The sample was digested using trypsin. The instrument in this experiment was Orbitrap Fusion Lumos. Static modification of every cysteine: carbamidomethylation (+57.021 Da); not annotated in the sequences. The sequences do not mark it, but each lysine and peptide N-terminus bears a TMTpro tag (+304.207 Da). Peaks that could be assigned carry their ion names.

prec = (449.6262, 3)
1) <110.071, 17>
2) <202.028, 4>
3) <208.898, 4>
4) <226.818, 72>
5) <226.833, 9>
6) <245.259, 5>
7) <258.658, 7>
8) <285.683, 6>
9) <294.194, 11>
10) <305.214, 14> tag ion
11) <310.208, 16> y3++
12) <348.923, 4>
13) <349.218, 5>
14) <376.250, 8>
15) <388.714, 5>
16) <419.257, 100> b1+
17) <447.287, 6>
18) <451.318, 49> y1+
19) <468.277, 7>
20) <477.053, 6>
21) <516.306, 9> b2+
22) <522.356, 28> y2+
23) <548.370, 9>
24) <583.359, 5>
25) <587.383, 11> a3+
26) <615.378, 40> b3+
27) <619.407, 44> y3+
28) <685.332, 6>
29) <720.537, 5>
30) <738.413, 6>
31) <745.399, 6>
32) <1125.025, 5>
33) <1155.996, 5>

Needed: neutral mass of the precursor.
1345.857 Da, which is the difference m/z − 1.00728 multiplied by 3.

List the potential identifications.
NPVIPAK
Assignment confidence: almost certain

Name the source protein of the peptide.
Glutamine--fructose-6-phosphate aminotransferase [isomerizing] (glmS, Q6MHW0), residues 354 to 360.

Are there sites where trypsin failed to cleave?
No.

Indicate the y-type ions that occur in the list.
y1, y2 and y3.